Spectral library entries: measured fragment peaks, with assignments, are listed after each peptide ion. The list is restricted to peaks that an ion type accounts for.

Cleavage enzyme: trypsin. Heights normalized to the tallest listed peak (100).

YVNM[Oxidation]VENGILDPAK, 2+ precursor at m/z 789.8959
[
{129.102, 100} y_1-18
{130.087, 15} y_1-17
{136.076, 86} immonium Y
{147.113, 40} y_1
{169.097, 11} internal PA
{171.112, 8} internal GI
{201.123, 13} y_2-17
{218.149, 9} y_2
{235.144, 55} a_2
{262.086, 31} internal NM[Oxidation]
{263.139, 18} b_2
{315.202, 89} y_3
{361.152, 6} internal VNM[Oxidation]
{377.183, 23} b_3
{430.230, 21} y_4
{524.217, 12} b_4
{827.464, 28} y_8
{956.505, 47} y_9
{1055.575, 34} y_10
{1316.647, 14} y_12
]
Probability: 99%

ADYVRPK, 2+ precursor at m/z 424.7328
[
{70.066, 48} immonium P
{72.081, 60} immonium V
{84.081, 54} immonium K-17
{88.040, 13} immonium D
{112.087, 4} immonium R-17
{129.102, 100} y_1-18
{130.086, 19} y_1-17
{136.076, 95} immonium Y
{147.113, 39} y_1
{159.076, 33} a_2
{187.071, 31} b_2
{244.164, 11} y_2
{331.702, 35} y_5^2
{400.268, 20} y_3
{499.334, 32} y_4
{662.395, 28} y_5
]
Probability: 90%

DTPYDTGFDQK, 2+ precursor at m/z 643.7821
[
{101.071, 19} immonium Q
{120.081, 44} immonium F
{129.102, 100} y_1-18
{130.087, 23} y_1-17
{136.076, 82} immonium Y
{147.113, 51} y_1
{189.087, 32} a_2
{217.082, 20} b_2
{233.128, 48} internal PY-28
{244.093, 9} internal DQ
{257.160, 9} y_2-18
{258.143, 21} y_2-17
{261.123, 17} internal PY
{275.172, 25} y_2
{376.148, 19} internal PYD
{390.199, 8} y_3
{477.200, 9} b_4
{535.742, 67} y_9^2
{594.286, 10} y_5
{695.337, 21} y_6
{810.362, 41} y_7
{973.431, 33} y_8
{1070.482, 23} y_9
]
Probability: 99%

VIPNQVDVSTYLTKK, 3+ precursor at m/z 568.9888
[
{129.102, 48} y_1-18
{130.086, 11} y_1-17
{136.076, 49} immonium Y
{147.113, 20} y_1
{185.165, 100} a_2
{213.160, 47} b_2
{340.159, 13} internal PNQ
{439.231, 7} internal PNQV
{498.269, 10} y_13^3
{554.256, 14} internal PNQVD
{698.374, 9} y_12^2
{738.390, 10} y_13-17^2
{746.905, 26} y_13^2
{840.477, 8} y_7
{939.541, 6} y_8
{1036.565, 6} y_9-18
{1054.583, 15} y_9
{1153.641, 8} y_10
]
Probability: 99%

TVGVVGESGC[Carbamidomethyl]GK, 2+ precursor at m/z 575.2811
[
{84.081, 32} immonium K-17
{102.055, 6} immonium E
{129.102, 74} y_1-18
{130.087, 13} y_1-17
{133.043, 5} immonium C(cam)
{147.112, 32} y_1
{173.128, 100} a_2
{201.123, 43} b_2
{258.144, 37} b_3
{329.218, 20} a_4
{339.202, 6} b_4-18
{357.213, 11} b_4
{508.218, 10} y_5
{566.275, 7} parent-18^2
{694.280, 40} y_7
{793.349, 44} y_8
{949.439, 49} y_10
]
Probability: 99%

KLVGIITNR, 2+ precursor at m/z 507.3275
[
{72.081, 24} immonium V
{84.081, 78} immonium K-17
{86.097, 100} immonium L/I
{101.108, 15} a_1
{175.119, 18} y_1
{224.176, 7} b_2-18
{225.160, 7} b_2-17
{242.186, 15} b_2
{323.244, 8} b_3-18
{341.255, 9} b_3
{390.212, 5} y_3
{503.295, 15} y_4
{616.380, 7} y_5
{673.399, 47} y_6
{772.469, 68} y_7
{885.555, 24} y_8
]
Probability: 99%